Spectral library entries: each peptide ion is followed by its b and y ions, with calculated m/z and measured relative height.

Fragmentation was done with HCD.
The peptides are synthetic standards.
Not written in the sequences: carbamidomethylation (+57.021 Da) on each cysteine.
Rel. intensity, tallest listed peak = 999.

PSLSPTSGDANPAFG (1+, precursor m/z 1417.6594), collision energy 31
185.092 100 b2
223.108 60 y2
298.176 70 b3
385.208 200 b4
391.198 390 y4
482.261 60 b5
505.241 70 y5
583.309 80 b6
727.362 60 b8
842.389 440 b9
913.426 440 b10
1027.469 999 b11
1033.458 440 y11
1124.522 150 b12
1195.559 80 b13
1342.627 150 b14

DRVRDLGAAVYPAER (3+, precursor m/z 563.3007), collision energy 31
175.119 688 y1
236.629 115 y4(2+)
264.156 82 b4(2+)
272.135 33 b2
304.162 16 y2
318.161 115 y5(2+)
321.670 999 b5(2+)
375.199 33 y3
378.212 33 b6(2+)
406.722 33 b7(2+)
442.241 82 b8(2+)
472.251 622 y4
477.759 164 b9(2+)
527.305 295 b4
608.825 492 b11(2+)
635.315 377 y5
657.352 33 b12(2+)
692.870 197 b13(2+)
708.883 131 y13(2+)
734.383 164 y6
757.392 393 b14(2+)
805.420 115 y7
933.479 33 y9
1046.563 213 y10

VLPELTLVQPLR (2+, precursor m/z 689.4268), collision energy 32
175.119 80 y1
213.160 150 b2
310.213 20 b3
385.256 320 y3
439.255 60 b4
470.303 10 y8(2+)
513.314 370 y4
552.339 20 b5
583.351 999 y10(2+)
612.383 599 y5
639.893 40 y11(2+)
653.387 100 b6
725.467 390 y6
766.471 10 b7
826.515 719 y7
939.599 629 y8
1068.641 230 y9
1165.694 519 y10

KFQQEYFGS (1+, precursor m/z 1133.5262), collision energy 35
163.071 39 y2
276.171 986 b2
310.140 350 y3
473.203 143 y4
532.288 584 b4
602.246 26 y5
661.330 999 b5
730.304 104 y6
824.394 895 b6
858.363 52 y7
971.462 610 b7
1028.484 169 b8